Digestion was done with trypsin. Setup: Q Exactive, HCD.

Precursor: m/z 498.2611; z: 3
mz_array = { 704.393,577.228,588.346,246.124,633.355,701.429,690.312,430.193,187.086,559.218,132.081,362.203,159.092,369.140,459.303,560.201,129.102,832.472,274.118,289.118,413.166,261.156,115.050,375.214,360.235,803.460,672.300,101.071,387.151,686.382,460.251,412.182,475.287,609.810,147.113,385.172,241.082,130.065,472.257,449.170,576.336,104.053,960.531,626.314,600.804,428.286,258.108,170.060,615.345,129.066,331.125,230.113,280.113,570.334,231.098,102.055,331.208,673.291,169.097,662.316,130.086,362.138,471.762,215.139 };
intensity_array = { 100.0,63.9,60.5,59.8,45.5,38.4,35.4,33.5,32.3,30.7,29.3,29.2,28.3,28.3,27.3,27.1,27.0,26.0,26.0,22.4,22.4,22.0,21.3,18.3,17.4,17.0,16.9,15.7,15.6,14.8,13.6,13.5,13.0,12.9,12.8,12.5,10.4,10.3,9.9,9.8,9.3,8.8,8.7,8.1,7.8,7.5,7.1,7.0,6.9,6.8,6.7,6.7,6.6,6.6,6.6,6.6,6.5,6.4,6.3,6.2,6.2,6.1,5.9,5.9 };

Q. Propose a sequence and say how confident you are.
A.
- QSDVM[Oxidation]IVAGTLTNK (prob. 99%)

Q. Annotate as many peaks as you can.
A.
- y7, 704.393
- b5, 577.228
- y6, 633.355
- b6, 690.312
- b4, 430.193
- b5-18, 559.218
- y3, 362.203
- b5-17, 560.201
- y1-18, 129.102
- b4-17, 413.166
- y2, 261.156
- y8, 803.460
- b6-18, 672.300
- a1, 101.071
- y7-18, 686.382
- b4-18, 412.182
- y4, 475.287
- y1, 147.113
- internal SDVM[Oxidation], 449.170
- y5, 576.336
- imm M, 104.053
- b6-64, 626.314
- y6-18, 615.345
- internal AG, 129.066
- b3, 331.125
- internal AGT, 230.113
- b6-17, 673.291
- a6, 662.316
- y1-17, 130.086
- internal DVM[Oxidation], 362.138
- internal TL, 215.139
Likely also present: SWEEQMIEVGRK, charge 3, m/z 497.91; its peaks: b2 274.118, y3 360.235, y4 459.303, y5 588.346, y6 701.429, y7 832.472, y8 960.531